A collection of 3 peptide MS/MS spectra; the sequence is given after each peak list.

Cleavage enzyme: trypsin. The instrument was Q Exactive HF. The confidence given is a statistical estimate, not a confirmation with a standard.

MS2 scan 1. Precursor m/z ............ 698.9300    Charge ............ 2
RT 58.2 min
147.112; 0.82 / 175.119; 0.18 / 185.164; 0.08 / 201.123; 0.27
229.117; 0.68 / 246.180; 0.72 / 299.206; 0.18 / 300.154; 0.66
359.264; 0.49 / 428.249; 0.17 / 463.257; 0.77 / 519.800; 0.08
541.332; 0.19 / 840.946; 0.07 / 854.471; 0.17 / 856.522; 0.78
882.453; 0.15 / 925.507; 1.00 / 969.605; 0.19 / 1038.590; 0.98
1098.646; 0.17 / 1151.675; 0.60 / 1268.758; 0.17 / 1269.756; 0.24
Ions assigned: {"y1": 147.112, "y2": 246.180, "y3": 359.264, "y9": 856.522, "y10": 969.605, "y11": 1098.646, "y13": 1268.758, "b3": 299.206, "b4": 428.249, "b5": 541.332, "b9": 854.471, "b10": 925.507, "b10²⁺": 463.257, "b11": 1038.590, "b11²⁺": 519.800, "b12": 1151.675, "int GIE": 300.154, "y13 13C": 1269.756}
Suggested sequence: KGIELGAANALLVK
ID confidence: confident
Also possible: n/a

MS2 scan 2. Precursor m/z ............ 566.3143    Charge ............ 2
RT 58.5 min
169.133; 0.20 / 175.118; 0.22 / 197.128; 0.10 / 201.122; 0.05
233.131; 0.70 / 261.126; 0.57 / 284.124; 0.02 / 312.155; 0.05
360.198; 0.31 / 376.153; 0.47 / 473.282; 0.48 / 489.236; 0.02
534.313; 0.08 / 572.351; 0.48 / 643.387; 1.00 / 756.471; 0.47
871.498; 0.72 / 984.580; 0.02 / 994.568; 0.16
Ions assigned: {"y1": 175.118, "y4": 360.198, "y5": 473.282, "y6": 572.351, "y7": 643.387, "y8": 756.471, "y9": 871.498, "y10": 984.580, "b2": 261.126, "b3": 376.153, "b4": 489.236, "b2-CH4SO": 197.128, "b3-CH4SO": 312.155, "a2": 233.131, "precursor-CH4SO²⁺": 534.313}
Suggested sequence: M[Oxidation]LN[Deamidated]IAVIGAGR
ID confidence: confident
Also possible: n/a

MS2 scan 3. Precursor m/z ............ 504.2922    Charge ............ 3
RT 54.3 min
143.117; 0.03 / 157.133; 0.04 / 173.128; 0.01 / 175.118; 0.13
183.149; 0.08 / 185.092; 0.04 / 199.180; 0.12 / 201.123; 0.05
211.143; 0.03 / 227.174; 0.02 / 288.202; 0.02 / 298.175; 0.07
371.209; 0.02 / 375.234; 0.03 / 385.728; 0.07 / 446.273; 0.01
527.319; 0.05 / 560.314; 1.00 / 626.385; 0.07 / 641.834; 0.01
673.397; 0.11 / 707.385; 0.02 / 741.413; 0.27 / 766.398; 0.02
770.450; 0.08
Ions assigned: {"y1": 175.118, "y2": 288.202, "y3": 375.234, "y4": 446.273, "y6": 560.314, "y7": 673.397, "y8": 770.450, "y8²⁺": 385.728, "b5": 527.319, "b6": 626.385, "b7": 741.413, "b7²⁺": 371.209, "int SI-CO": 173.128, "int PL-CO": 183.149, "int SI": 201.123, "int PL": 211.143}
Suggested sequence: IKADVVDPLGGASIR
ID confidence: confident
Also possible: n/a